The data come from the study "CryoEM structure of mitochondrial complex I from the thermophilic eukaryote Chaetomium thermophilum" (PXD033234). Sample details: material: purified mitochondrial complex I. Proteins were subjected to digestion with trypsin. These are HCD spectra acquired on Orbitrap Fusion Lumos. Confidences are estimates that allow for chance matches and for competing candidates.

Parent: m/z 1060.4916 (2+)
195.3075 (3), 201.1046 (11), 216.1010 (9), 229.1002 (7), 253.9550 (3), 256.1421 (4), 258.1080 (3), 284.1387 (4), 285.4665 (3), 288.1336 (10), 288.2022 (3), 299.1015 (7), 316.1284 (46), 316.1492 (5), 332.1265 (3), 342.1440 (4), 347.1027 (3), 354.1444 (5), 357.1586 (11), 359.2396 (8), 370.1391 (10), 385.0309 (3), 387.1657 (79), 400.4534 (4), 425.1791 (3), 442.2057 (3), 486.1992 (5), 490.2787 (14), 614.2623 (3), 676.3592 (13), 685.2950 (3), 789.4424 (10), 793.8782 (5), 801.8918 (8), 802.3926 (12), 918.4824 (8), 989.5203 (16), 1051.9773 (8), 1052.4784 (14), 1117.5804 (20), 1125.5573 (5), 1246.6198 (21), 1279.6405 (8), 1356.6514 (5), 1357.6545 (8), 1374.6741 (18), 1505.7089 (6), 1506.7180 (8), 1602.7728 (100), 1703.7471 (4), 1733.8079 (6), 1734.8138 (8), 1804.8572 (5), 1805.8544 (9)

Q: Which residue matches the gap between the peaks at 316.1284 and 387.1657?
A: That is a gap of 71.0373, so it matches alanine (A) (residue mass 71.0371).

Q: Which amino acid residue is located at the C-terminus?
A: R = arginine.

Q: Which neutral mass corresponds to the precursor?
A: Subtract 1.00728 from the m/z and multiply the result by 2: 2118.969 Da.

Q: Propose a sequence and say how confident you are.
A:
1. WEAMPMQEQAELWMALR (prob. 99%)

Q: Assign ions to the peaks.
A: MP-CO internal at 201.1046, MP internal at 229.1002, QE internal at 258.1080, a2 at 288.1336, y2 at 288.2022, b2 at 316.1284, EAM internal at 332.1265, PMQ internal at 357.1586, y3 at 359.2396, b3 at 387.1657, PMQE internal at 486.1992, y4 at 490.2787, PMQEQ internal at 614.2623, y5 at 676.3592, PMQEQA internal at 685.2950, y6 at 789.4424, y13++ at 801.8918, y13++ isotope at 802.3926, y7 at 918.4824, y8 at 989.5203, precursor-NH3++ at 1051.9773, precursor-NH3++ isotope at 1052.4784, y9 at 1117.5804, y10 at 1246.6198, y11-NH3 at 1357.6545, y11 at 1374.6741, y12 at 1505.7089, y12 isotope at 1506.7180, y13 at 1602.7728, y14 at 1733.8079, y14 isotope at 1734.8138, y15 at 1804.8572, y15 isotope at 1805.8544

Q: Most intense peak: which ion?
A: At m/z 1602.7728 the ion is y13, which denotes the last 13 residues (PMQEQAELWMALR), charge 1+.

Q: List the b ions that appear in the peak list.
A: b2 and b3.

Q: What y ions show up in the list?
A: y2, y3, y4, y5, y6, y7, y8, y9, y10, y11, y12, y13, y14 and y15.